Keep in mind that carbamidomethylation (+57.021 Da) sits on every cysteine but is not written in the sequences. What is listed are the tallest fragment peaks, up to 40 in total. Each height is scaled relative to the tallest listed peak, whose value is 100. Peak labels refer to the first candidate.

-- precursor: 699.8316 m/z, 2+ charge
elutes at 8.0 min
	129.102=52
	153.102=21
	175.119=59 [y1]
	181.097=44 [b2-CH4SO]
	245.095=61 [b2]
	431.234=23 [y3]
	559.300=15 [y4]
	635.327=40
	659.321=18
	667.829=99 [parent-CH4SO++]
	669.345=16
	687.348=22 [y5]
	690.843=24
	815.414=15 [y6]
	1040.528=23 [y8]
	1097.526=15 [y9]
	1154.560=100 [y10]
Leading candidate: PM[+15.9949]GGPQQQQQQR - 98%
Modified residues: oxidation on M2
Molecular formula: C55H91N21O20S
Calculated monoisotopic mass: 1397.6470 Da
Precursor mass error: +1.2 ppm
Cleavages seen: 8 of 11
Neutral mass: 1397.649 Da
Residues the ladder does not order: P1-M2, P5-Q6

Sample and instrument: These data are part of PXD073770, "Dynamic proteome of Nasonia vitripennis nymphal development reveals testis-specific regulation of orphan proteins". In terms of species, the sample is from Nasonia vitripennis. Proteolysis was carried out with trypsin. The mass spectrometer used for acquisition was Q Exactive HF.